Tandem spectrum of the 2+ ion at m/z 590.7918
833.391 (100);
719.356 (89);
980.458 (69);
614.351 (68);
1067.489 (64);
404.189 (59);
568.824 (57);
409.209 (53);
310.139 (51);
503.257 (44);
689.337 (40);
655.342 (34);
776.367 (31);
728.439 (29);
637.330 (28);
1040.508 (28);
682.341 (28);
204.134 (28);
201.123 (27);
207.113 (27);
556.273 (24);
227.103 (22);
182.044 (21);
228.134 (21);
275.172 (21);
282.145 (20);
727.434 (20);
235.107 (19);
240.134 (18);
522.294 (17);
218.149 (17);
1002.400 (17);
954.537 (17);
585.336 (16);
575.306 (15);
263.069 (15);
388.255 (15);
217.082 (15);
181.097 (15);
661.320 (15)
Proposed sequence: LSFGSWVGGDR
P(correct): 99%
PTMs: none
Elemental formula: C53H77N15O16
Monoisotopic mass: 1179.5673 Da
Precursor error: +1.5 ppm
Explained intensity: 33%
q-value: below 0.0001
From protein: Phosphoenolpyruvate carboxylase (ppc, Q8KBZ2)
Position in protein: 239-249
Protein's organism: Chlorobaculum tepidum
Observed mass: 1179.569 Da
Residues whose order the peaks leave open: G8-R11
What each peak is:
833.391 (100) = y8;
719.356 (89) = unknown;
980.458 (69) = y9;
614.351 (68) = unknown;
1067.489 (64) = y10;
404.189 (59) = y4;
568.824 (57) = unknown;
409.209 (53) = unknown;
310.139 (51) = unknown;
503.257 (44) = y5;
689.337 (40) = y6;
655.342 (34) = unknown;
776.367 (31) = y7;
728.439 (29) = unknown;
637.330 (28) = unknown;
1040.508 (28) = unknown;
682.341 (28) = unknown;
204.134 (28) = unknown;
201.123 (27) = b2;
207.113 (27) = unknown;
556.273 (24) = unknown;
227.103 (22) = unknown;
182.044 (21) = unknown;
228.134 (21) = unknown;
275.172 (21) = unknown;
282.145 (20) = unknown;
727.434 (20) = unknown;
235.107 (19) = unknown;
240.134 (18) = unknown;
522.294 (17) = unknown;
218.149 (17) = unknown;
1002.400 (17) = unknown;
954.537 (17) = unknown;
585.336 (16) = unknown;
575.306 (15) = unknown;
263.069 (15) = unknown;
388.255 (15) = unknown;
217.082 (15) = unknown;
181.097 (15) = unknown;
661.320 (15) = unknown

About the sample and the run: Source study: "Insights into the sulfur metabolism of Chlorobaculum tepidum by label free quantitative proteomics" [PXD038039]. The analysed material came from Chlorobaculum tepidum TLS. Sample conditions: material: whole cell lysate; time: 40 hours post incubation. Enzymatic digestion was performed using trypsin. Fragmentation type: HCD.